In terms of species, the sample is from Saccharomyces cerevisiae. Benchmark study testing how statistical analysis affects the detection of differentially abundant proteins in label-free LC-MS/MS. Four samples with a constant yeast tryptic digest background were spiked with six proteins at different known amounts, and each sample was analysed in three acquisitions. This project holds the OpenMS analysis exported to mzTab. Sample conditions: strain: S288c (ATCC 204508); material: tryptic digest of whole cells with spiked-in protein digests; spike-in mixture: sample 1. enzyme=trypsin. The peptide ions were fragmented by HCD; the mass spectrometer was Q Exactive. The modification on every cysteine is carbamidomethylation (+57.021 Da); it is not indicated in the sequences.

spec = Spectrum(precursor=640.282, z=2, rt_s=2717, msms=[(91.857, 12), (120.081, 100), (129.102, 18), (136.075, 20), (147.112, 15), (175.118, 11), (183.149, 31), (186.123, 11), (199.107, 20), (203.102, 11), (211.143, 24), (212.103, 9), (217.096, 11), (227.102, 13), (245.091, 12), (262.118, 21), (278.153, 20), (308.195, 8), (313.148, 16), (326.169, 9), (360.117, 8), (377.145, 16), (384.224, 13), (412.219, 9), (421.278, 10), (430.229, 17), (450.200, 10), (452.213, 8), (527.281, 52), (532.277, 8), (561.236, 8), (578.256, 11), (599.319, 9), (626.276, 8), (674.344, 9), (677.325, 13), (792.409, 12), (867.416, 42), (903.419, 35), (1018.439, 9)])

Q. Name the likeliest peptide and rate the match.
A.
- FNDPEVQGDMK (prob. 99%)

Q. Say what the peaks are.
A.
- imm(F), 120.08
- y1-H2O, 129.10
- y1, 147.11
- PE-CO internal, 199.11
- PE internal, 227.10
- b2-NH3, 245.09
- b2, 262.12
- y2, 278.15
- PEV internal, 326.17
- b3-NH3, 360.12
- b3, 377.15
- y4, 450.20
- y8^2+, 452.21
- y5-NH3, 561.24
- y5, 578.26
- PEVQGD internal, 626.28
- y6, 677.33
- y8, 903.42
- y9, 1018.44

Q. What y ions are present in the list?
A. y1, y2, y4, y5, y6, y8 and y9.

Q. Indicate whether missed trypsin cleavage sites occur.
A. None.

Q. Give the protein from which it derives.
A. Heat shock protein SSA2 (SSA2, P10592), residues 76 to 86.

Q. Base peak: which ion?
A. m/z 120.081 is identified as imm(F), representing the immonium ion of phenylalanine.